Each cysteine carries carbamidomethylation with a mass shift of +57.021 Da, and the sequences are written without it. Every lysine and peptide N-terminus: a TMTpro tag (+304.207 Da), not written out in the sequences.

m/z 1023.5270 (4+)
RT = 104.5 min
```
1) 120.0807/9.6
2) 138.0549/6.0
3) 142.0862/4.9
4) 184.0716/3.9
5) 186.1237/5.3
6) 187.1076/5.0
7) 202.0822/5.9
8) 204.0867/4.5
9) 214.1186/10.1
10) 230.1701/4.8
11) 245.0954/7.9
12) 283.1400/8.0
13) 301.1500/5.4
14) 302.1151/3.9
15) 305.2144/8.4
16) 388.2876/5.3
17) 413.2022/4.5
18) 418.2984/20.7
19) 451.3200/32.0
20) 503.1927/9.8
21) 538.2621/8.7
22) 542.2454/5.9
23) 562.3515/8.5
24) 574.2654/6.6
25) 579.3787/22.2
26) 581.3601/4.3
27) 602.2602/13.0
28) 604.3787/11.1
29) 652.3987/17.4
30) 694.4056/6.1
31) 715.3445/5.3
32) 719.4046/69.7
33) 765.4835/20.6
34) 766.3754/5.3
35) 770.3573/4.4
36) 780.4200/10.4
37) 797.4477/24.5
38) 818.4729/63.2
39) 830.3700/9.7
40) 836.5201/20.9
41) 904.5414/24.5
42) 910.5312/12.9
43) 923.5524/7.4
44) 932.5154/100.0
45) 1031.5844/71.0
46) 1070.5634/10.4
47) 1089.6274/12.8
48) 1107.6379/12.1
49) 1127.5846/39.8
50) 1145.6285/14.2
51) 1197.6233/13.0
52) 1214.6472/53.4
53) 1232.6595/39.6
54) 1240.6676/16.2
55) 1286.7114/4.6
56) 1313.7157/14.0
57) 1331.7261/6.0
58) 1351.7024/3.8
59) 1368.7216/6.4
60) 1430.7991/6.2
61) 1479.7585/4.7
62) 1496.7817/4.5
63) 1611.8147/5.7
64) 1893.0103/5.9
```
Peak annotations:
* 451.3200 = y1
* 579.3787 = y2
* 797.4477 = y3
* 910.5312 = y4
* 1070.5634 = y5
* 1127.5846 = y6
* 1240.6676 = y7
* 1368.7216 = y8
* 1496.7817 = y9
* 1611.8147 = y10
* 418.2984 = b1
* 604.3787 = b2
* 719.4046 = b3
* 818.4729 = b4
* 932.5154 = b5
* 1031.5844 = b6
* 1145.6285 = b7
* 1232.6595 = b8
* 1331.7261 = b9
* 1430.7991 = b10
* 562.3515 = y2-NH3
* 780.4200 = y3-NH3
* 1351.7024 = y8-NH3
* 1479.7585 = y9-NH3
* 1214.6472 = b8-H2O
* 1313.7157 = b9-H2O
* 184.0716 = int. NS-H2O
* 186.1237 = int. VN-CO
* 187.1076 = int. SV
* 202.0822 = int. NS
* 214.1186 = int. VN
* 245.0954 = int. PM(ox)
* 283.1400 = int. VNS-H2O
* 301.1500 = int. VNS
* 302.1151 = int. WD
* 503.1927 = int. PM(ox)GSN
* 602.2602 = int. PM(ox)GSNV
* 120.0807 = Imm-F
* 305.2144 = intact tag
ID: IWDVNVNSVVSTFPM(ox)GSNVLDQQLGCLW(diox)QK
Chance of being right: 75%
Next best: IWDVNVNSVVSTFP(ox)MGSNVLDQQLGCLW(diox)QK (confidence 15%)
Same sequence; the site is what is uncertain.
Source protein: WD repeat-containing protein 1 (Wdr1, Q5RKI0); Protein positions: 260-289; Neutral mass: 4090.079 Da

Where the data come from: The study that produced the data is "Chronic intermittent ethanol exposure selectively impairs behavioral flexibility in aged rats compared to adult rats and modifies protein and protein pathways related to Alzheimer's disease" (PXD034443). Species of origin: Rattus norvegicus. The sample: material: hippocampus; time: young adult (8 weeks old at start); tmt mix: ethanol gavage and water gavage rats; fraction: 18. The digesting enzyme was trypsin. Acquisition instrument: Q Exactive HF.